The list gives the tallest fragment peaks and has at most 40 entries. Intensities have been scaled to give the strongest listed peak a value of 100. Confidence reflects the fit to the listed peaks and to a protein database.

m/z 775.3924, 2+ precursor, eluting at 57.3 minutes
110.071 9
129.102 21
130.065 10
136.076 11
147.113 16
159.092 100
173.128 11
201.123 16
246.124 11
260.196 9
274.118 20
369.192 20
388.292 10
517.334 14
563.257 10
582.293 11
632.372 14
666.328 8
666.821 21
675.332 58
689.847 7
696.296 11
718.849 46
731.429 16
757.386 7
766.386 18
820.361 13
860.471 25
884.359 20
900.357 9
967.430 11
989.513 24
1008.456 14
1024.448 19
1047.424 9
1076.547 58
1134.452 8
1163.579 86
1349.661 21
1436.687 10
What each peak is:
159.092: immonium W
1163.579: y10
1076.547: y9
675.332: y11++
718.849: y12++
860.471: y7
989.513: y8
129.102: y1-H2O
666.821: y11-NH3++
1349.661: y11
274.118: int SW
369.192: b3-H2O
766.386: precursor-H2O++
147.113: y1
201.123: b2
731.429: y6
517.334: y4
173.128: a2
246.124: int SW-CO
582.293: y10++
1436.687: y12
388.292: y3
260.196: y2
666.328: y11-H2O++
Proposed sequence: LSWSSEEVDEKLK, very high
Theoretical neutral mass: 1548.7672 Da
Intensity explained: 78%
Bonds covered: 11 of 12
Taxon: Bacteroides intestinalis
Looks chimeric with: TLHPDNM[Oxidation]AAGPASYGMTDTM[Oxidation]GR (3+), giving y6 696.296, y8 884.359, b9 967.430, b10 1024.448, y9 1047.424, y10 1134.452

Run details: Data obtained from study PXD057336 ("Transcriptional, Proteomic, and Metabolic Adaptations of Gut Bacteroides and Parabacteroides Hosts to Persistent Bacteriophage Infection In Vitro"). The digest was prepared with trypsin. Instrument: Orbitrap Exploris 480; fragmentation: HCD.